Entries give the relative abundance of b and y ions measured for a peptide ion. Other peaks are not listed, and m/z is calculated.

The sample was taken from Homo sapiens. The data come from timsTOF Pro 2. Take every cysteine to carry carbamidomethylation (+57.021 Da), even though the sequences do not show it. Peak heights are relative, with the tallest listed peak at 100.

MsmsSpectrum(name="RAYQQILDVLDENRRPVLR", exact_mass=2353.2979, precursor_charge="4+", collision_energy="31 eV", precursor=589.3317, MZ=[320.716,391.209,484.324,519.267,520.310,577.823,640.425,647.326,741.413,797.955,988.521], h=[100,76,59,44,56,72,37,67,10,68,17], assignment=["y5++","b3+","y4+","b4+","y8++","y9++","y5+","b5+","y12++","y13++","b8+"])

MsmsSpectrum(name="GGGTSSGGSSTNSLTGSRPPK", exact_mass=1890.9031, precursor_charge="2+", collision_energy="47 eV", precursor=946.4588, MZ=[341.218,641.373,648.258,742.421,855.505,942.537,950.381,1037.413,1150.497,1157.627,1244.659,1532.766], h=[83,86,48,100,65,13,76,29,53,22,27,69], assignment=["y3+","y6+","b9+","y7+","y8+","y9+","b12+","b13+","b14+","y11+","y12+","y16+"])

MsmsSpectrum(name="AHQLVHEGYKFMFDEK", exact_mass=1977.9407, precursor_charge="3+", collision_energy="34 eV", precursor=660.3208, MZ=[337.162,391.182,450.246,472.731,549.314,582.301,582.773,655.836,669.291,686.373,715.824,765.358,816.360,821.900,852.404,872.437,885.930,944.455,1035.501,1293.582], h=[34,48,36,100,35,71,42,38,44,15,38,57,32,5,38,6,56,11,23,31], assignment=["b3+","y3+","b4+","y7++","b5+","b10++","y9++","b11++","y5+","b6+","y11++","y12++","y6+","y13++","b14++","b8+","y14++","y7+","b9+","y10+"])

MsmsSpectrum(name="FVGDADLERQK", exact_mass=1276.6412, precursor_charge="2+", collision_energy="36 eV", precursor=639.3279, MZ=[247.144,431.272,560.315,673.399,788.426,847.383,859.463,974.490,1003.484,1031.512,1131.543], h=[44,58,40,38,61,31,45,30,40,100,54], assignment=["b2+","y3+","y4+","y5+","y6+","b8+","y7+","y8+","b9+","y9+","b10+"])

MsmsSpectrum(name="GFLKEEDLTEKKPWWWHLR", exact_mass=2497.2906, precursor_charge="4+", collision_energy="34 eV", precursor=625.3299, MZ=[288.203,399.214,410.198,425.262,540.780,575.319,604.827,611.341,668.875,704.361,733.396,758.406,783.920,797.421,819.388,897.976,932.472,962.497,983.500,1027.018,1080.553,1162.563,1208.648], h=[38,100,33,57,80,49,87,78,76,32,49,40,50,92,77,16,17,59,73,57,55,46,45], assignment=["y2+","y5++","b7++","y3+","y7++","b5+","y8++","y4+","y9++","b6+","y10++","b13++","y11++","y5+","b7+","y13++","b8+","y14++","y6+","y15++","y7+","b10+","y8+"])

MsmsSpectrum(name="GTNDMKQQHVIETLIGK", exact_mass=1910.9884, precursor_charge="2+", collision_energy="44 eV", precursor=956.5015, MZ=[317.218,430.302,519.187,531.350,647.282,660.393,773.477,775.340,872.545,903.399,1009.604,1040.458,1137.663,1139.526,1265.721,1595.785], h=[100,36,53,44,28,35,91,48,51,41,26,86,55,26,35,26], assignment=["y3+","y4+","b5+","y5+","b6+","y6+","y7+","b7+","y8+","b8+","y9+","b9+","y10+","b10+","y11+","b14+"])